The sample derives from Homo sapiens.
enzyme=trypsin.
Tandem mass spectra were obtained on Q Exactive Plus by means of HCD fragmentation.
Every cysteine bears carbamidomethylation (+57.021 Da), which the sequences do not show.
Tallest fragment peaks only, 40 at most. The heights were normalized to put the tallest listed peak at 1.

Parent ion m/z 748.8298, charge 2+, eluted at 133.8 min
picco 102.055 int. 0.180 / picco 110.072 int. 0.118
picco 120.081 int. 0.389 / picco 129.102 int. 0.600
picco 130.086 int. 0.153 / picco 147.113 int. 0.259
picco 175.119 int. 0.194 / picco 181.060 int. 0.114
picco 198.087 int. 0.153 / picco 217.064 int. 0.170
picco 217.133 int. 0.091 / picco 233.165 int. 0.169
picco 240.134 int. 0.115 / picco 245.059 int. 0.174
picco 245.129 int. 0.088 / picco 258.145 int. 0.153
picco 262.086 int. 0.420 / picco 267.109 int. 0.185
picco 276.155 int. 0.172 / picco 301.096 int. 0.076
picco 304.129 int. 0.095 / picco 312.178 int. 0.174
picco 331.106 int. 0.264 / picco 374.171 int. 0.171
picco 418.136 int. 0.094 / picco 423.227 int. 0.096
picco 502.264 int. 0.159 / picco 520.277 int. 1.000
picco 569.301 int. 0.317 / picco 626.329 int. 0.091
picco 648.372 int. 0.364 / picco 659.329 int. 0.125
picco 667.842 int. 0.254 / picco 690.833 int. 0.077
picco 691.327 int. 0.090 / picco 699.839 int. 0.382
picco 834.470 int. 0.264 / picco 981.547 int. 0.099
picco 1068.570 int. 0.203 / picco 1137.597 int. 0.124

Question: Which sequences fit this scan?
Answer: M[Oxidation]NS[Phospho]SFSVKPFEK (confidence 0.98)

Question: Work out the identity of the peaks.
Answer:
| m/z | ion |
|---|---|
| 102.055 | immonium E |
| 120.081 | immonium F |
| 129.102 | y1-H2O |
| 130.086 | y1-NH3 |
| 147.113 | y1 |
| 198.087 | b2-CH4SO |
| 217.133 | int PF-CO |
| 245.059 | b2-NH3 |
| 245.129 | int PF |
| 258.145 | y2-H2O |
| 262.086 | b2 |
| 276.155 | y2 |
| 331.106 | b3-H3PO4 |
| 374.171 | int PFE |
| 418.136 | b4-H3PO4 |
| 423.227 | y3 |
| 502.264 | y4-H2O |
| 520.277 | y4 |
| 569.301 | y10-H3PO4++ |
| 648.372 | y5 |
| 699.839 | prec-H3PO4++ |
| 834.470 | y7 |
| 981.547 | y8 |
| 1068.570 | y9 |
| 1137.597 | y10-H3PO4 |

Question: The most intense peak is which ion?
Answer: What appears at m/z 520.277 is y4, namely the last 4 residues (PFEK), charge 1+.

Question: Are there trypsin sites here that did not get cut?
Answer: Missed cleavages: none.